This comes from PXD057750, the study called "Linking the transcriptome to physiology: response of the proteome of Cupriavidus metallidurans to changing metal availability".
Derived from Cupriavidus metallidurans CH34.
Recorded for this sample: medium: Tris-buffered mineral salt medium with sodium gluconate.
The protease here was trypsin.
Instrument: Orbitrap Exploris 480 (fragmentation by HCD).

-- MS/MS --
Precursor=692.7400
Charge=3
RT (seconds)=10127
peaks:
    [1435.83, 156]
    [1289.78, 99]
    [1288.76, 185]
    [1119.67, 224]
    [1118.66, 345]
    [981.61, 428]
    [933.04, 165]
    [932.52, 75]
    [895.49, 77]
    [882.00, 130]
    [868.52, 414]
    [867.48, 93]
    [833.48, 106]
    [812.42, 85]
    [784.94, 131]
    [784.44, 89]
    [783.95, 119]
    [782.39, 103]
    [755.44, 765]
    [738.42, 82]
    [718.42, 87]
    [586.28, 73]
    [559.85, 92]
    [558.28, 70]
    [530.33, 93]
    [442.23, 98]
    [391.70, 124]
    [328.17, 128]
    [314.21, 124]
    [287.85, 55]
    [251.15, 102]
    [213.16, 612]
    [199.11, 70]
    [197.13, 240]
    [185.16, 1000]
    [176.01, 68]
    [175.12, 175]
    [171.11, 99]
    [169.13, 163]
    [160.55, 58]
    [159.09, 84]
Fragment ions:
175.12 y1 +R
530.33 y4 +ILE
755.44 y6 +PQ
868.52 y7 +L
981.61 y8 +L
1118.66 y9 +H
559.85 y9^2+
1288.76 y11 +GL
1435.83 y12 +F
718.42 y12^2+
783.95 y13^2+ +M
833.48 y14^2+ +V
882.00 y15^2+ +P
932.52 y16^2+ +T
213.16 b2 +LV
314.21 b3 +T
738.42 y6-17
185.16 a2
169.13 int(PV-28)
171.11 int(GL)
197.13 int(PV)
199.11 int(TP)
251.15 int(LH)
328.17 int(PVM)
Top candidate: LVTPVMFGLHLLPQILER
Posterior probability: 99%
Also possible: n/a
Mods: none; Calculated monoisotopic mass: 2075.1965 Da; Cleavages seen: 12 of 17; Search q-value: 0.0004; Protein: Transcriptional regulator, LysR family (Rmet_3570, Q1LHD4); Residues: 96-113